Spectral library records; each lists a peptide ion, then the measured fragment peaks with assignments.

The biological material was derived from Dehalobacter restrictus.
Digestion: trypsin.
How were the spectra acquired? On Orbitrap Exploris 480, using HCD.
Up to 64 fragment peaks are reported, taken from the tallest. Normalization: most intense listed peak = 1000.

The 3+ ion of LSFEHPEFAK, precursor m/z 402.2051
110.071   521 = imm(H)
115.087   84
116.071   80
120.081   458 = imm(F)
129.102   438 = y1-H2O
130.065   69
130.086   290 = y1-NH3
136.076   101
143.118   128
147.113   452 = y1
155.081   76
158.092   88
159.091   97
171.113   90
171.149   80
172.116   299
173.128   686 = a2
175.119   696
199.108   76
199.181   258
201.124   161 = b2
202.107   186
207.113   414
212.103   135
215.139   85
217.137   1000
227.103   113
227.176   169
235.108   107
245.132   183
249.098   62
267.108   92
271.178   66
294.182   162
303.178   67
333.177   379
364.689   100 = y6 2+
365.219   112 = y3
374.171   88 = int PEF
385.219   77
387.271   86
413.238   66
416.221   127
446.261   335
473.215   74
478.245   177
486.339   101
494.262   71 = y4
501.209   84 = int SFEH
546.260   102 = y9 2+
547.263   110
548.287   63
559.345   754
563.330   101
591.314   583 = y5
601.366   344
605.310   106
618.298   109
661.370   70
672.430   265
704.365   64
710.361   76 = y6-H2O
728.373   112 = y6
857.414   83 = y7
Assignment confidence: 0.98

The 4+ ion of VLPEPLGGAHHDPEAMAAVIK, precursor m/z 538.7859
110.071   88 = imm(H)
120.081   94
129.102   112 = y1-H2O
130.086   82 = y1-NH3
136.076   57
143.118   103
147.113   197 = y1
157.134   62
171.113   43
173.129   90
175.119   71
183.113   277
183.149   86
185.165   422 = a2
199.108   277
199.181   70
201.123   569
211.108   90
211.144   42
213.160   124 = b2
227.103   247
229.118   250
258.145   80
260.197   97 = y2
276.156   115
298.140   46 = int PEA
332.124   47
350.135   65
371.240   84
389.239   94
393.188   61
426.229   65
430.303   48 = y4
446.272   140
463.219   78
482.244   58
501.340   95 = y5
506.236   84
536.308   80 = b5
541.754   66
559.356   176
571.963   44 = y17 3+
575.232   51
607.275   44
623.340   386
632.380   49 = y6
642.793   89
654.801   48
672.441   42
678.310   107
703.416   54 = y7
720.358   80
721.911   71
738.367   1000
752.371   93 = y15 2+
785.367   105
808.915   43 = y16 2+
850.439   42
851.450   721
857.441   155 = y17 2+
875.449   61
923.479   52
929.512   101 = y9
941.488   72
Assignment confidence: 0.99

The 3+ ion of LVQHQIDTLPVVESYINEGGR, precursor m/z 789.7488
110.071   87 = imm(H)
136.076   165 = imm(Y)
147.113   54
169.133   695 = int PV-CO
175.119   79 = y1
183.149   62
185.165   73 = a2
197.128   621 = int PV
200.139   51 = int VQ-CO
201.123   90 = int ID-CO
223.108   51
228.135   53 = int VQ
229.118   133 = int ID
257.161   58
258.145   88
266.125   61 = int QH
275.172   148
289.162   232 = y3
290.117   166
296.197   224 = int PVV
298.140   66
375.206   62
388.256   222
403.201   286
418.203   103 = y4
425.240   173 = int PVVE
459.246   87 = b8-H2O 2+
468.251   154 = b8 2+
478.277   93 = b4
494.267   57
501.340   73
501.791   55
507.771   53
510.796   91
512.271   53 = int PVVES
515.220   73 = y5-NH3
515.788   113 = b9-H2O 2+
516.286   199
516.778   75
524.793   118 = b9 2+
532.247   497 = y5
573.319   163 = b10 2+
606.336   256 = b5
622.849   52 = b11 2+
645.331   706 = y6
660.334   134 = y12 2+
719.420   239 = b6
808.394   507 = y7
834.446   230 = b7
836.431   60
891.479   63
895.426   1000 = y8
917.484   462 = b8-H2O
935.494   474 = b8
1004.553   92
1006.455   119 = y9-H2O
1020.583   98 = a9
1024.469   965 = y9
1030.568   506 = b9-H2O
1048.578   780 = b9
1123.537   806 = y10
1222.606   181 = y11
1244.698   196 = b11
1319.659   450 = y12
Assignment confidence: 0.99